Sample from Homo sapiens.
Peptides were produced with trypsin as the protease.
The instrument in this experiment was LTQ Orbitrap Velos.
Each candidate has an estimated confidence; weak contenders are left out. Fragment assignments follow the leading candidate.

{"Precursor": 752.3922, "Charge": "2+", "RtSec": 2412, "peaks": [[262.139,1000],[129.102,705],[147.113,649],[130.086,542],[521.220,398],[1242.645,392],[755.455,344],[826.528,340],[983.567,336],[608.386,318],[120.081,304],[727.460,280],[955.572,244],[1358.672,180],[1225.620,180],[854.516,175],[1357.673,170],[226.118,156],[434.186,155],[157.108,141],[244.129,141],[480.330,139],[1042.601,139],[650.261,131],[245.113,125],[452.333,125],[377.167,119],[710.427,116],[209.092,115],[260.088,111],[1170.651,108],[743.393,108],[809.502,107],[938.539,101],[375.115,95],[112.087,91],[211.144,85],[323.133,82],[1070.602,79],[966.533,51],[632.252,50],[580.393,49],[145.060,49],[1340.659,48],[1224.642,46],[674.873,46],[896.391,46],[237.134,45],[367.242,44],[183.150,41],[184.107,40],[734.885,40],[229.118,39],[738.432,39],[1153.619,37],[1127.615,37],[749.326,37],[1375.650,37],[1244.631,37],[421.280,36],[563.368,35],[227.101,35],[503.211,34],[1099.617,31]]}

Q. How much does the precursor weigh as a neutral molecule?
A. 1502.770 Da, which is the difference m/z − 1.00728 multiplied by 2.

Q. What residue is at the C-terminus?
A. Lysine, written K.

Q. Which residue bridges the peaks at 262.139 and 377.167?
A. Taking the difference yields 115.028, in agreement with aspartate (D), residue mass 115.027.

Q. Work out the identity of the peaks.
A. 147.113 -> y1 | 262.139 -> y2 | 377.167 -> y3 | 434.186 -> y4 | 521.220 -> y5 | 650.261 -> y6 | 749.326 -> y7 | 896.391 -> y8 | 367.242 -> b3 | 480.330 -> b4 | 608.386 -> b5 | 755.455 -> b6 | 854.516 -> b7 | 983.567 -> b8 | 1070.602 -> b9 | 1127.615 -> b10 | 1242.645 -> b11 | 1357.673 -> b12 | 129.102 -> y1-H2O | 130.086 -> y1-NH3 | 244.129 -> y2-H2O | 245.113 -> y2-NH3 | 503.211 -> y5-H2O | 632.252 -> y6-H2O | 237.134 -> b2-NH3 | 738.432 -> b6-NH3 | 966.533 -> b8-NH3 | 1224.642 -> b11-H2O | 1225.620 -> b11-NH3 | 1340.659 -> b12-NH3 | 452.333 -> a4 | 580.393 -> a5 | 727.460 -> a6 | 826.528 -> a7 | 955.572 -> a8 | 1042.601 -> a9 | 1099.617 -> a10 | 743.393 -> prec-H2O(2+) | 145.060 -> int(SG) | 183.150 -> int(PI-CO) | 211.144 -> int(PI) | 229.118 -> int(VE) | 260.088 -> int(SGD) | 375.115 -> int(SGDD) | 112.087 -> Imm-R-NH3 | 120.081 -> Imm-F | 1358.672 -> b12 iso1

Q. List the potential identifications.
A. RPIIQFVESGDDK
Probability: 99%